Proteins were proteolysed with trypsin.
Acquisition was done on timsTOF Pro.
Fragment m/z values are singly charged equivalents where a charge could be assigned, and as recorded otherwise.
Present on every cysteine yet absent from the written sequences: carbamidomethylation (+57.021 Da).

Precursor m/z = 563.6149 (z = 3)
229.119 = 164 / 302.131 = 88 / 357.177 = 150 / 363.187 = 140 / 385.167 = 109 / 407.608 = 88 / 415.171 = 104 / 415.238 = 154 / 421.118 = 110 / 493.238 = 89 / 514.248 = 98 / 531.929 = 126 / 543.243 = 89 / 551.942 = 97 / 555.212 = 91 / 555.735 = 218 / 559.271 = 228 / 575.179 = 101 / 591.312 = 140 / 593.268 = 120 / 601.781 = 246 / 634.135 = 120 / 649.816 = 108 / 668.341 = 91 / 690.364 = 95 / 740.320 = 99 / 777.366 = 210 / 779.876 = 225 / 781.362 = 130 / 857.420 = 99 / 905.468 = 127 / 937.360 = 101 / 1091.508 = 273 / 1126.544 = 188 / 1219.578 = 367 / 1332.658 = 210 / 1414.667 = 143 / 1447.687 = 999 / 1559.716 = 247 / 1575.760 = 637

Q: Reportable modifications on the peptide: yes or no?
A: No, none to report.

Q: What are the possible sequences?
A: LQDLQGEKDALDSEK (confidence 99%)

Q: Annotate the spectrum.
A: 1447.687: y13; 1575.760: y14; 1219.578: y11; 1091.508: y10; 601.781: y11-NH3^2; 779.876: y14-NH3^2; 777.366: y7; 1332.658: y12; 229.119: internal DL; 357.177: b3; 363.187: y3; 905.468: y8; 514.248: b9^2

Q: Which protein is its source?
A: Protein diaphanous homolog 1 (Diaph1, O08808), residues 504 to 518.

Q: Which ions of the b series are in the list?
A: b3 and b9.